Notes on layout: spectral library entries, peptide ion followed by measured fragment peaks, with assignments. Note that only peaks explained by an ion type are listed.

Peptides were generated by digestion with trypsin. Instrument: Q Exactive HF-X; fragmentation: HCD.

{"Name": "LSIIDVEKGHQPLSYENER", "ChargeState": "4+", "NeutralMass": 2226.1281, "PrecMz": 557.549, "peakList": {"101.0728": [16, "imm(Q)"], "136.0771": [13, "imm(Y)"], "173.1308": [100, "a2"], "175.1210": [23, "y1"], "201.1261": [68, "b2"], "504.2515": [31, "y8^2"], "547.2532": [14, "y4"], "638.6545": [16, "y16^3"], "676.3550": [13, "y17^3"], "705.3632": [18, "y18^3"], "710.3158": [23, "y5"], "797.3473": [58, "y6"], "900.9413": [37, "y15^2"], "957.4832": [48, "y16^2"], "1007.4924": [61, "y8"]}}
Confidence: secure, 99%

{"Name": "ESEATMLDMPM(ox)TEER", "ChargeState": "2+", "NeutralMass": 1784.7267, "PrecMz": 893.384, "peakList": {"102.0568": [18, "a1"], "175.1215": [16, "y1"], "199.0739": [19, "b2-H2O"], "201.0902": [22, "int(EA)"], "217.0849": [17, "b2"], "233.0978": [9, "int(TM)"], "288.1223": [13, "int(SEA)"], "304.1669": [17, "y2"], "328.1183": [38, "b3-H2O"], "346.1293": [24, "b3"], "389.1713": [6, "a4"], "399.1566": [20, "b4-H2O"], "417.1672": [13, "b4"], "461.2099": [8, "int(TMLD)"], "500.2040": [39, "b5-H2O"], "518.2155": [14, "b5"], "534.2551": [9, "y4"], "631.2446": [28, "b6-H2O"], "649.2605": [10, "b6"], "714.3516": [34, "y6-CH4SO"], "744.3358": [10, "b7-H2O"], "762.3417": [9, "b7"], "778.3503": [100, "y6"], "845.3949": [24, "y7-CH4SO"], "877.3649": [7, "b8"], "909.3934": [55, "y7"], "960.4234": [33, "y8-CH4SO"], "1024.4210": [85, "y8"], "1073.5059": [26, "y9-CH4SO"], "1137.5083": [58, "y9"], "1204.5499": [19, "y10-CH4SO"], "1268.5471": [38, "y10"], "1305.6021": [14, "y11-CH4SO"], "1369.6010": [23, "y11"], "1440.6311": [7, "y12"]}}
Confidence: secure, 99%

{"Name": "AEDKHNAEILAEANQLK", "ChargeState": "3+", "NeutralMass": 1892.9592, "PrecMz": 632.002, "peakList": {"102.0566": [22, "imm(E)"], "129.1041": [44, "y1-H2O"], "130.0881": [17, "y1-NH3"], "147.1148": [46, "y1"], "173.0946": [32, "a2"], "201.0903": [35, "b2"], "316.1177": [28, "b3"], "383.6823": [19, "b7^2"], "448.2049": [69, "b8^2"], "504.7477": [65, "b9^2"], "573.3439": [37, "y5"], "702.3868": [52, "y6"], "773.4254": [100, "y7"], "886.5107": [51, "y8"], "895.4030": [34, "b8"], "1008.4879": [24, "b9"]}}
Confidence: secure, 99%